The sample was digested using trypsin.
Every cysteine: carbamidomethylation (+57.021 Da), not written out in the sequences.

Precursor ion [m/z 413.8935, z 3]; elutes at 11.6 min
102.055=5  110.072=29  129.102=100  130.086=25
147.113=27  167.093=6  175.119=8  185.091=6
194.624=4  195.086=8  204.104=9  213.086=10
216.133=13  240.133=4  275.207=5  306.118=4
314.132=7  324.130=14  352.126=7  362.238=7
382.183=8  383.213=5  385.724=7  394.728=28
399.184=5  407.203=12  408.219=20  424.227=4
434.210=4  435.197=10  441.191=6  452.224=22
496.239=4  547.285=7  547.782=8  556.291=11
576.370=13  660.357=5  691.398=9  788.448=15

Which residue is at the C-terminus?
Residue: lysine (K).

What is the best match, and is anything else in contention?
1) KEGHPDTLSKK: 0.99

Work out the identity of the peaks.
imm. E 102.055; imm. H 110.072; y1-H2O 129.102; y1-NH3 130.086; y1 147.113; int GH-CO 167.093; int PD-CO 185.091; int GH 195.086; int PD 213.086; int SK 216.133; b2-H2O 240.133; y2 275.207; int EGH-H2O 306.118; int PDT 314.132; int EGH 324.130; y3 362.238; y7-H2O++ 385.724; y7++ 394.728; precursor-NH3+++ 408.219; a4 424.227; b4-H2O 434.210; b4-NH3 435.197; b4 452.224; b10++ 547.285; b10++ iso1 547.782; y10++ 556.291; y5 576.370; y6 691.398; y7 788.448

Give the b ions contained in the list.
b4 and b10.

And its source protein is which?
Protein S100-A9 (S100a9, P31725), residues 26 to 36.

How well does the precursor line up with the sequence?
The expected m/z is 413.8946, making the error -2.6 ppm.